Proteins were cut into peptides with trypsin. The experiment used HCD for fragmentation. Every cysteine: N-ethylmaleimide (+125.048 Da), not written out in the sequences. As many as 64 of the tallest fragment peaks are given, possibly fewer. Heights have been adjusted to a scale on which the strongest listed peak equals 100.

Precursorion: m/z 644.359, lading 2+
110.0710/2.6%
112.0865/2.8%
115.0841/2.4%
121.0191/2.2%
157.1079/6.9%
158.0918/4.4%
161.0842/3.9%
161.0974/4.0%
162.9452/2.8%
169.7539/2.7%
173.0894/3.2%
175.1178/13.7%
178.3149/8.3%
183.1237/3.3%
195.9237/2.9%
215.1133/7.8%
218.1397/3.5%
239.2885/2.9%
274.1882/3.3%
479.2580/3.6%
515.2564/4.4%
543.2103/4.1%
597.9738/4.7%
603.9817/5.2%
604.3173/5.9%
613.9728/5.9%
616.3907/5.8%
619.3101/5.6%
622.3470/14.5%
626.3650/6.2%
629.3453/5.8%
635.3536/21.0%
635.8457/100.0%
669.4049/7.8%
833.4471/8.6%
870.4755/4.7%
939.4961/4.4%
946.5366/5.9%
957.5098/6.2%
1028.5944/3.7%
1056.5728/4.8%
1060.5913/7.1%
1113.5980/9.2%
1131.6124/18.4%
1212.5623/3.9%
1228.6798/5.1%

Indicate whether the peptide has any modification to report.
Modifications to report: none.

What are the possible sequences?
1) RANITISNSVGR (99%)

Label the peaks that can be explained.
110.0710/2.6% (?)
112.0865/2.8% (R-NH3 immonium)
115.0841/2.4% (?)
121.0191/2.2% (?)
157.1079/6.9% (y1-H2O+)
158.0918/4.4% (y1-NH3+)
161.0842/3.9% (?)
161.0974/4.0% (?)
162.9452/2.8% (?)
169.7539/2.7% (?)
173.0894/3.2% (?)
175.1178/13.7% (y1+)
178.3149/8.3% (?)
183.1237/3.3% (?)
195.9237/2.9% (?)
215.1133/7.8% (y2-NH3+)
218.1397/3.5% (?)
239.2885/2.9% (?)
274.1882/3.3% (?)
479.2580/3.6% (b9++)
515.2564/4.4% (y5-NH3+)
543.2103/4.1% (?)
597.9738/4.7% (?)
603.9817/5.2% (?)
604.3173/5.9% (?)
613.9728/5.9% (?)
616.3907/5.8% (?)
619.3101/5.6% (y6+)
622.3470/14.5% (?)
626.3650/6.2% (?)
629.3453/5.8% (?)
635.3536/21.0% (p-H2O++)
635.8457/100.0% (p-NH3++)
669.4049/7.8% (b6+)
833.4471/8.6% (y8+)
870.4755/4.7% (b8+)
939.4961/4.4% (b9-H2O+)
946.5366/5.9% (y9+)
957.5098/6.2% (b9+)
1028.5944/3.7% (?)
1056.5728/4.8% (b10+)
1060.5913/7.1% (y10+)
1113.5980/9.2% (b11+)
1131.6124/18.4% (y11+)
1212.5623/3.9% (?)
1228.6798/5.1% (?)

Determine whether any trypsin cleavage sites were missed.
After R1; 1 in total.

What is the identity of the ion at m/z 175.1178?
m/z 175.1178 = y1+; the last residue (R), charge 1+.

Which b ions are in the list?
b6, b8, b9, b10 and b11.